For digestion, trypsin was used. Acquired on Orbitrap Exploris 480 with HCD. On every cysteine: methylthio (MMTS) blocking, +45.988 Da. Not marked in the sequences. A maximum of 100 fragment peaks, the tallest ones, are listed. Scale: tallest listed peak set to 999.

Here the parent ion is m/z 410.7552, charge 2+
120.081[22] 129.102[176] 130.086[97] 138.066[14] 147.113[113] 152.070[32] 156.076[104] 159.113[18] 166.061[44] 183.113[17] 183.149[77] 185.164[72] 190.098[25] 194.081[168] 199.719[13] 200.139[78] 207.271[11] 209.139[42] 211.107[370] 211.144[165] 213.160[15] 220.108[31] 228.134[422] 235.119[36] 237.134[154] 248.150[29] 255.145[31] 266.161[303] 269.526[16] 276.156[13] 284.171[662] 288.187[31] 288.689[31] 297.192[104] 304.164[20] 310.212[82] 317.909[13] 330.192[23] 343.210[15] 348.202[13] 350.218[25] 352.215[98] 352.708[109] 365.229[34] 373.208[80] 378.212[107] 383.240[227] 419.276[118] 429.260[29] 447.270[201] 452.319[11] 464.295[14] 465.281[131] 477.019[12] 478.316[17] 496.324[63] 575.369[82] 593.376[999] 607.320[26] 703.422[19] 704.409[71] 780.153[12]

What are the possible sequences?
VQPLVHK - 99%

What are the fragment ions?
y1-H2O (129.102); y1-NH3 (130.086); y1 (147.113); internal-PL-CO (183.149); internal-LV-CO (185.164); a2 (200.139); internal-VH-CO (209.139); b2-NH3 (211.107); internal-PL (211.144); internal-LV (213.160); b2 (228.134); internal-VH (237.134); y2-H2O (266.161); y2 (284.171); y5^2 (297.192); internal-PLV (310.212); internal-LVH (350.218); y6-NH3^2 (352.708); y3-H2O (365.229); y3 (383.240); internal-PLVH (447.270); y4-H2O (478.316); y4 (496.324); y5 (593.376); y6-NH3 (704.409)

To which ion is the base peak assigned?
That peak, m/z 593.376, is y5: the last 5 residues (PLVHK), charge 1+.

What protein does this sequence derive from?
Sas10 C-terminal domain-containing protein (Mp_4g18120, A0AAF6BB54), residues 254 to 260 (not unique: other genes encoding it, 1).